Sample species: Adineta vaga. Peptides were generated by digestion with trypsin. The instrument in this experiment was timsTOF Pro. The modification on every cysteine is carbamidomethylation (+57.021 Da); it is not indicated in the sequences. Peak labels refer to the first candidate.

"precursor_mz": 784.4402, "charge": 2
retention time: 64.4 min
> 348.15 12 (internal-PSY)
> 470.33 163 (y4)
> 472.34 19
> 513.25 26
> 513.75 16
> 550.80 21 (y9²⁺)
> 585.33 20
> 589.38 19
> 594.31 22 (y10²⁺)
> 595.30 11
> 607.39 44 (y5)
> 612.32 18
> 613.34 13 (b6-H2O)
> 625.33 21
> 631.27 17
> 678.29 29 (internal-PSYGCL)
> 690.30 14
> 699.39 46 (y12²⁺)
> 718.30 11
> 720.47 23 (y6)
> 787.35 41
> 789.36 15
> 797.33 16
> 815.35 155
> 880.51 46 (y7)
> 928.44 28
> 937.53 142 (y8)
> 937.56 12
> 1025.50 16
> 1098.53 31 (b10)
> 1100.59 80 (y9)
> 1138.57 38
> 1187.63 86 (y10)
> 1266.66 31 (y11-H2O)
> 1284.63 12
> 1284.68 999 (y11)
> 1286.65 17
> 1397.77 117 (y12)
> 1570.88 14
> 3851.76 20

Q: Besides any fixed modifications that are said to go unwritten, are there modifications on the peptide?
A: No modification to report.

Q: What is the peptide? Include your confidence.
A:
1) GLLPSYGCLHPLLK - 0.99

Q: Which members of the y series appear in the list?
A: y4, y5, y6, y7, y8, y9, y10, y11 and y12.

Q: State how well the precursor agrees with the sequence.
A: Error in ppm: +4.2 (calculated m/z 784.4369).

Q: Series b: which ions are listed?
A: b10.